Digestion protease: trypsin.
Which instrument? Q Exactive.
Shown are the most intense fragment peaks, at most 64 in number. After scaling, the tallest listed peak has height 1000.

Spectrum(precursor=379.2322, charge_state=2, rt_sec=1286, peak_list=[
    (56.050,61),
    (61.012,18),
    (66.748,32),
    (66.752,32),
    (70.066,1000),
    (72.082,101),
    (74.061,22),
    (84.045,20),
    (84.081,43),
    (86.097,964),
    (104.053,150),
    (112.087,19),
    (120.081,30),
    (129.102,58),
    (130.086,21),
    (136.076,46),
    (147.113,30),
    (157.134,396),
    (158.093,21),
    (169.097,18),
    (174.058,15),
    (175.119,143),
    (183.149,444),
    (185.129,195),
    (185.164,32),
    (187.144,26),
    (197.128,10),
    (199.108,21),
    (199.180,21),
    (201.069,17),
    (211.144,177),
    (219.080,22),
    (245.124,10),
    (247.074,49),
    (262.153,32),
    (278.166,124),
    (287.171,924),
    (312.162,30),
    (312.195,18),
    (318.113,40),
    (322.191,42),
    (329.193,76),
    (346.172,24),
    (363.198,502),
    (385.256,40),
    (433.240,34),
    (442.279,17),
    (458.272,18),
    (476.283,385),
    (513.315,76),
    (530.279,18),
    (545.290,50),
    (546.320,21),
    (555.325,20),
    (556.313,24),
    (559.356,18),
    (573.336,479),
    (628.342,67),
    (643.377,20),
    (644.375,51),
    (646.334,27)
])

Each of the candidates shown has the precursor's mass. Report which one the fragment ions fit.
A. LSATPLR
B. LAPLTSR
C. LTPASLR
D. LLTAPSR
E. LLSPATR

B
Matched b and y fragment ions: 3 for A, 8 for B, 3 for C, 3 for D and 2 for E.

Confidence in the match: secure, 99%
Fragment matches: Imm-P at 70.066 | Imm-L/I at 86.097 | y5^2+ at 287.171 | y3 at 363.198 | y5 at 573.336 | PL-28 internal at 183.149 | a2 at 157.134 | y4 at 476.283 | b2 at 185.129 | PL internal at 211.144 | y1 at 175.119 | y5-18^2+ at 278.166 | y6 at 644.375 | y2 at 262.153 | y5-17 at 556.313 | y3-17 at 346.172 | Imm-T at 74.061 | y1-17 at 158.093 | y5-18 at 555.325 | Imm-R-17 at 112.087 | y4-18 at 458.272 | AP internal at 169.097 | y2-17 at 245.124
Likely also present: MDALPGR, 2+, precursor 380.19. Ions: b2 at 247.074 | b3 at 318.113 | y3 at 329.193 | y4 at 442.279 | y5 at 513.315 | y6 at 628.342